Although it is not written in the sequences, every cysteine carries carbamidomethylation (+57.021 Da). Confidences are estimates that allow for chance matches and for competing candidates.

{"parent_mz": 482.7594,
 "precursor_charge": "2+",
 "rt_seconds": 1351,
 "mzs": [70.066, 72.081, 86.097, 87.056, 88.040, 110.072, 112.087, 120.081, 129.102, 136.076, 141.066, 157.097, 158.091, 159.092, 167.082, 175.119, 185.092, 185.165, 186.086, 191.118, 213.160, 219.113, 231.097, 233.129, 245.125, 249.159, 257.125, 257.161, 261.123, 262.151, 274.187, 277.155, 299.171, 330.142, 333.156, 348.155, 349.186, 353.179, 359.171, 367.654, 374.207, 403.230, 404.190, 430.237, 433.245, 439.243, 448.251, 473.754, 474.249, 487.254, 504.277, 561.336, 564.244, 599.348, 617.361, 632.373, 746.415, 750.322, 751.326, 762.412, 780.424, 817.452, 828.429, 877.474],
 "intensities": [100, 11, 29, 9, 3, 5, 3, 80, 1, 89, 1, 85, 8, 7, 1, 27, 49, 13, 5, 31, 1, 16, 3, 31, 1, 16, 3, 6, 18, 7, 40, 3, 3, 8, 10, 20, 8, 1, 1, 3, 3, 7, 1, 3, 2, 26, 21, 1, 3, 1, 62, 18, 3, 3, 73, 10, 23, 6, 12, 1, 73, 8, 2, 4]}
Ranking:
- SPYLTEVR (prob. 99%)
Modified residues: none
Monoisotopic mass: 963.5025 Da
Bonds covered: 7 of 7
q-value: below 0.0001
Source protein: Cytochrome c (MXAN_6078, Q1CZG0)
Residues: 99-106
Organism: Myxococcus xanthus
Peak annotations: 175.12 (y1 +R) | 274.19 (y2 +V) | 403.23 (y3 +E) | 504.28 (y4 +T) | 617.36 (y5 +L) | 780.42 (y6 +Y) | 877.47 (y7 +P) | 439.24 (y7++) | 185.09 (b2 +SP) | 348.16 (b3 +Y) | 158.09 (y1-NH3) | 257.16 (y2-NH3) | 487.25 (y4-NH3) | 599.35 (y5-H2O) | 762.41 (y6-H2O) | 430.24 (y7-H2O++) | 167.08 (b2-H2O) | 330.14 (b3-H2O) | 157.10 (a2) | 473.75 (precursor-H2O++) | 474.25 (precursor-NH3++) | 231.10 (internal-TE) | 233.13 (internal-PY-CO) | 249.16 (internal-YL-CO) | 261.12 (internal-PY) | 277.16 (internal-YL) | 374.21 (internal-PYL) | 70.07 (imm P) | 72.08 (imm V) | 86.10 (imm L/I) | 112.09 (imm R-NH3) | 136.08 (imm Y)

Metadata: The sample was prepared from Myxococcus xanthus DK 1622. Experimental condition: strain: DK1622 derivative. The protease used was trypsin. The measurements were made on Q Exactive.